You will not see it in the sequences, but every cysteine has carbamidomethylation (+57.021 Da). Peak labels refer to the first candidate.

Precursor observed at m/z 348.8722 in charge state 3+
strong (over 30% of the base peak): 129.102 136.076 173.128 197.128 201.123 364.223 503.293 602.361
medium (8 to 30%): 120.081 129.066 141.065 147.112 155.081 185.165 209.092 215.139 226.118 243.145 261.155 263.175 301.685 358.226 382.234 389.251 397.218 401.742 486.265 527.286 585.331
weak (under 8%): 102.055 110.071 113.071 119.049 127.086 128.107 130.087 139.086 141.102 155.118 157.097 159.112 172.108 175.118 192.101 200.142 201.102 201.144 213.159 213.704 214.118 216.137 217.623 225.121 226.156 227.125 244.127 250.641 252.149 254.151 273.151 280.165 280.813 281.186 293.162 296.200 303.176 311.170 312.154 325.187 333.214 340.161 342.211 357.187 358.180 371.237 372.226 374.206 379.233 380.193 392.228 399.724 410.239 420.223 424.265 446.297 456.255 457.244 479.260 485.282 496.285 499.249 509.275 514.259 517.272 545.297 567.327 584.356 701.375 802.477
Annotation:
102.055 a1
129.102 y1-H2O
130.087 y1-NH3
147.112 y1
215.139 a2
225.121 b2-H2O
243.145 y2-H2O
244.127 y2-NH3
252.149 y4^2+
261.155 y2
301.685 y5^2+
312.154 b3-H2O
342.211 internal-VNK
357.187 internal-NKN
358.226 y6^2+
371.237 y3-H2O
372.226 y3-NH3
389.251 y3
401.742 y7^2+
456.255 internal-VNKN
485.282 y4-H2O
486.265 y4-NH3
503.293 y4
585.331 y5-NH3
602.361 y5
802.477 y7
Peptide candidates:
- ELSLVNKNK (confidence 0.99)
Mods: none | Chemical formula: C45H81N13O15 | Explained intensity: 32% | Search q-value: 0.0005 | Organism: Mus musculus | Neutral mass: 1043.595 Da

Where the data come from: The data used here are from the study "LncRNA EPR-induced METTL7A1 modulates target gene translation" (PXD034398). Source species: Mus musculus. The protein sample was treated with trypsin for digestion. Instrument = Q Exactive.